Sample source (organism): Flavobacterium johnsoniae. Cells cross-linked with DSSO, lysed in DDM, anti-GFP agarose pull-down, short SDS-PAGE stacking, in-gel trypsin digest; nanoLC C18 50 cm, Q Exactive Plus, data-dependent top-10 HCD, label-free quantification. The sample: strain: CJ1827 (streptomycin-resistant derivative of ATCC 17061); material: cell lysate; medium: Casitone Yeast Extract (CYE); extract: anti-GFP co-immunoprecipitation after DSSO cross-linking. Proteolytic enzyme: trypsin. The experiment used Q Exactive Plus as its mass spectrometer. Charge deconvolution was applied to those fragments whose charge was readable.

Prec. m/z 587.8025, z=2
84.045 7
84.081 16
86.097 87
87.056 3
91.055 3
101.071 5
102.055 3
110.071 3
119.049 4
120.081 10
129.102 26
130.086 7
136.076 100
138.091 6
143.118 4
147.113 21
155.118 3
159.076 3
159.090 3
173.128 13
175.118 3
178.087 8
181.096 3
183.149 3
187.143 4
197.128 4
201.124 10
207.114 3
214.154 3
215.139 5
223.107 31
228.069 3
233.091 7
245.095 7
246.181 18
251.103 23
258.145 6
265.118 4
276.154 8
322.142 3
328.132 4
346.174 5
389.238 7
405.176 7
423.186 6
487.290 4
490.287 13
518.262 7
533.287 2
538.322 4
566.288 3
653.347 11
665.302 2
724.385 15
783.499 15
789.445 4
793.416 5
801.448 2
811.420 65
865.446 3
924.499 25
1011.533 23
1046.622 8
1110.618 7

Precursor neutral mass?
The neutral mass is 1173.590 Da, from (m/z − 1.00728) × 2.

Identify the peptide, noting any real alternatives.
YSISAYTIEK (confident)

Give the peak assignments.
84.05 (imm E-18) | 84.08 (imm K-17) | 86.10 (imm L/I) | 102.06 (imm E) | 129.10 (y_1-18) | 130.09 (y_1-17) | 136.08 (imm Y) | 147.11 (y_1) | 159.08 (SA internal) | 173.13 (SI-28 internal) | 187.14 (TI-28 internal) | 197.13 (TI-18 internal) | 201.12 (SI internal) | 215.14 (TI internal) | 223.11 (a_2) | 233.09 (b_2-18) | 251.10 (b_2) | 258.15 (y_2-18) | 265.12 (YT internal) | 276.15 (y_2) | 322.14 (SAY internal) | 346.17 (b_3-18) | 389.24 (y_3) | 423.19 (SAYT internal) | 490.29 (y_4) | 653.35 (y_5) | 724.39 (y_6) | 793.42 (y_7-18) | 811.42 (y_7) | 924.50 (y_8) | 1011.53 (y_9)